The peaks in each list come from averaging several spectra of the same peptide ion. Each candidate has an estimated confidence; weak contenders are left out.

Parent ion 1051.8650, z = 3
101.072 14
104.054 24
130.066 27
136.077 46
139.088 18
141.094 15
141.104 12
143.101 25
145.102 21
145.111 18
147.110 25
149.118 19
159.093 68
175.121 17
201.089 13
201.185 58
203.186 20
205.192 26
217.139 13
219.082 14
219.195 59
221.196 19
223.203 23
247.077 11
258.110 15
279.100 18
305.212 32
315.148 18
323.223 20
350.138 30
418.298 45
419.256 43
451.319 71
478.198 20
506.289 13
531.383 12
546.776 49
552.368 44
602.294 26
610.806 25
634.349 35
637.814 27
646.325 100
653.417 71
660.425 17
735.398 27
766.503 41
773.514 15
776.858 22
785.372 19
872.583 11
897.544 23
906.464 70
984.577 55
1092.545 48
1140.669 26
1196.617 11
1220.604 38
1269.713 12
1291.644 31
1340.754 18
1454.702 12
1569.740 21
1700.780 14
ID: [iTRAQ8plex]-NSQTGNWQAYDMIAEGVSMITTK[iTRAQ8plex] (prob. 99%)
Mods: an iTRAQ 8-plex tag on the N-terminus and an iTRAQ 8-plex tag on K23
Elemental formula: C122[13C]14H217N35[15N]2O44S2
Intensity explained: 56%
Cleavages seen: 20 of 22
Taxon: Escherichia coli
Order not shown by the fragments: G5-N6, G16-V17
Peak identities: 101.072: imm(Q), 104.054: imm(M), 136.077: imm(Y), 159.093: imm(W), 201.089: int(AE), 219.082: int(SM), 247.077: int(DM), 258.110: int(AEG), 279.100: int(YD), 305.212: whole tag, 315.148: int(WQ), 350.138: int(AYD), 419.256: b1, 451.319: y1, 478.198: int(QAYD), 506.289: b2, 552.368: y2, 634.349: b3, 653.417: y3, 735.398: b4, 766.503: y4, 897.544: y5, 906.464: b6, 984.577: y6, 1092.545: b7, 1140.669: y8, 1220.604: b8, 1269.713: y9, 1291.644: b9, 1340.754: y10, 1454.702: b10, 1569.740: b11, 1700.780: b12

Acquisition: In terms of species, the sample is from Escherichia coli. Fragmentation by HCD.